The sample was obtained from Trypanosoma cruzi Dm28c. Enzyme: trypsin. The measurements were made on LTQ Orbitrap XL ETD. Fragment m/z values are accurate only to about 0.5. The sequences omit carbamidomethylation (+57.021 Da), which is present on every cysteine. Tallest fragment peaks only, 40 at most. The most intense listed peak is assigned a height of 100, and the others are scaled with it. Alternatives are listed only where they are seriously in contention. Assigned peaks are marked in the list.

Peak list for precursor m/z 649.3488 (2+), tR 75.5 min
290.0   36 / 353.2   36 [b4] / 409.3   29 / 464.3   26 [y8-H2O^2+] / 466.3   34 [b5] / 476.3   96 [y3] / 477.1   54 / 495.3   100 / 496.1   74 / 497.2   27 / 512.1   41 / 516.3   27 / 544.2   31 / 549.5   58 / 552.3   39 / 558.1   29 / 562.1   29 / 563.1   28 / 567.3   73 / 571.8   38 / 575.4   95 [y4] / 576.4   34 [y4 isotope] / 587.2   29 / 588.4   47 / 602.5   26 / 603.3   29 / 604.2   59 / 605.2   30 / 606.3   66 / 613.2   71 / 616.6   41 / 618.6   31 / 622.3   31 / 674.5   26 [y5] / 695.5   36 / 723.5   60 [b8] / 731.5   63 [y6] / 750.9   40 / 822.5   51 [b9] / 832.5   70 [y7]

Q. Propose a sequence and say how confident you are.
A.
1. (-17.03)-QLGALTGVVWDR (very strong, 99%)

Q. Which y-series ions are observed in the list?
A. y3, y4, y5, y6 and y7.

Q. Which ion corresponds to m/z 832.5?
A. m/z 832.5: y7, the last 7 residues (TGVVWDR), charge 1+.

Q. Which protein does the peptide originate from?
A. Citrate synthase (TCDM_02367, V5BWC7), residues 437 to 448.

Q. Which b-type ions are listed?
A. b4, b5, b8 and b9.